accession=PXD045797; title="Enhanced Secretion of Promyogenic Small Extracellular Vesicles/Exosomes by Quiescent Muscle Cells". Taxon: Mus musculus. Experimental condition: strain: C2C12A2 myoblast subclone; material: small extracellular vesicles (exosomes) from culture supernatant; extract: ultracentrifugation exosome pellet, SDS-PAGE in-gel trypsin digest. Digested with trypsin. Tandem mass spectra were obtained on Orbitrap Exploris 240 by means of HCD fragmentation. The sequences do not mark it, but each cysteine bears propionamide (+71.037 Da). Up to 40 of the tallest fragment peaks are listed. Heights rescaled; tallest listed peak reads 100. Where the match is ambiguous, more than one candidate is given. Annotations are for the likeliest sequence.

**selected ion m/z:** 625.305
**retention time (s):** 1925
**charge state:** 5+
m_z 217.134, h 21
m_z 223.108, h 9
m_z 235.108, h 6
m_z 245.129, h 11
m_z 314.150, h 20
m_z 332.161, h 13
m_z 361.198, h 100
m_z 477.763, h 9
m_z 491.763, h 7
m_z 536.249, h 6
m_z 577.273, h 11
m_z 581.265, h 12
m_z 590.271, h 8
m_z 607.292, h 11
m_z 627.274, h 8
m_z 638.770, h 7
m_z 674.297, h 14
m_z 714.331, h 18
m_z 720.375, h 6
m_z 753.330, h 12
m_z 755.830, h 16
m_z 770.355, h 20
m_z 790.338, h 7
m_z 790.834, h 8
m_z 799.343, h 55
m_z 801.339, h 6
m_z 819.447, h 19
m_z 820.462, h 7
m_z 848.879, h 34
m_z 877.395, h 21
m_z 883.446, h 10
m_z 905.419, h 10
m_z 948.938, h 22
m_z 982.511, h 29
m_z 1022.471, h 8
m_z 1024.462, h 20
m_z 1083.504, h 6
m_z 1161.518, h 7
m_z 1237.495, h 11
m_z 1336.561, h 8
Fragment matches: 361.198 (y2+ +WR), 577.273 (y4+ +TD), 714.331 (y5+ +H), 877.395 (y6+ +Y), 1024.462 (y7+ +F), 1161.518 (y8+ +H), 581.265 (y8++), 674.297 (y10++ +AD), 755.830 (y11++ +Y), 799.343 (y12++ +S), 848.879 (y13++ +V), 905.419 (y14++ +I), 948.938 (y15++ +S), 1022.471 (y16++ +F), 819.447 (b7+), 982.511 (b8+ +Y), 491.763 (b8++), 790.338 (y12-H2O++), 790.834 (y12-NH3++), 217.134 (int(PF-CO)), 235.108 (int(FS)), 245.129 (int(PF)), 314.150 (int(PFS-H2O)), 332.161 (int(PFS))
Peptide call: VIQNHLNYPFSIVSYADHFYHTDWR, very high
Modifications: none
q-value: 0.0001
Residues the ladder does not order: V1-N7, A16-D17, T22-D23, W24-R25